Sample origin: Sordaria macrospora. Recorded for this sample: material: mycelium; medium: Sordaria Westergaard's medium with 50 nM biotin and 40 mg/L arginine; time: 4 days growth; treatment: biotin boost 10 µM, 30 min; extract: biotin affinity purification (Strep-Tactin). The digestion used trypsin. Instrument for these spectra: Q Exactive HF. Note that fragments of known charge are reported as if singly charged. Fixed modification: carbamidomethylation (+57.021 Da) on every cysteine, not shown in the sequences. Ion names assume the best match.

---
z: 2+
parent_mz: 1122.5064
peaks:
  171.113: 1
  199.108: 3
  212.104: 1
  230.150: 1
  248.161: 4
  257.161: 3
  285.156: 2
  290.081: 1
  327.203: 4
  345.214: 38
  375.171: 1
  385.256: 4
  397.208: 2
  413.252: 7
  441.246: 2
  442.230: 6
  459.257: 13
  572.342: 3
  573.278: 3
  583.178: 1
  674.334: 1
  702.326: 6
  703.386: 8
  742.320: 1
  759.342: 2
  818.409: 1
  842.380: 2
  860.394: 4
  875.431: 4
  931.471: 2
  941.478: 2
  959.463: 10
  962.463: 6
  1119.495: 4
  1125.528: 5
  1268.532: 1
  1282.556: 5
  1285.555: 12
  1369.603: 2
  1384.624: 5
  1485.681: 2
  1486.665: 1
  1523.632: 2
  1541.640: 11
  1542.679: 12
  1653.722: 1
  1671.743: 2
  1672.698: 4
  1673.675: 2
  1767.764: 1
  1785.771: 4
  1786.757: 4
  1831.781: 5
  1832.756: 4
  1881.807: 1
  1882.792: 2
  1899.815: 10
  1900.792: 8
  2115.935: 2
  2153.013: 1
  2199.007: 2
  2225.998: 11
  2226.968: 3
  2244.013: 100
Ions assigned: 171.113 (int. PT-CO), 199.108 (int. PT), 212.104 (int. NP), 230.150 (y2-H2O), 248.161 (y2), 257.161 (b3), 285.156 (int. AGGV), 290.081 (int. CE), 327.203 (y3-H2O), 345.214 (y3), 385.256 (a5), 413.252 (b5), 441.246 (y4-H2O), 442.230 (y4-NH3), 459.257 (y4), 572.342 (y5), 573.278 (b6), 674.334 (a7), 702.326 (b7), 703.386 (y6), 742.320 (b8-NH3), 759.342 (b8), 818.409 (y7), 842.380 (b9-H2O), 860.394 (b9), 875.431 (y8), 931.471 (a10), 959.463 (b10), 962.463 (y9), 1119.495 (b11), 1125.528 (y10), 1268.532 (y11-NH3), 1282.556 (b12), 1285.555 (y11), 1369.603 (b13), 1384.624 (y12), 1485.681 (y13), 1523.632 (b15-H2O), 1541.640 (b15), 1653.722 (y15-H2O), 1671.743 (y15), 1672.698 (b16), 1767.764 (b17-H2O), 1785.771 (b17), 1831.781 (y16), 1881.807 (b18-H2O), 1882.792 (b18-NH3), 1899.815 (b18), 2115.935 (y20), 2244.013 (parent)
Sequence: KAGGVCEGTVCYSGDMLNPTK
Conf.: almost certain, 99%
Alternative assignments: none found
Error: -1.7 ppm
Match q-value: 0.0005
Organism: Sordaria macrospora
Neutral mass: 2242.998 Da
Peptide ends: one end was not made by the enzyme
Order not fixed by the main ion series: A2-G3, G4-V5, T20-K21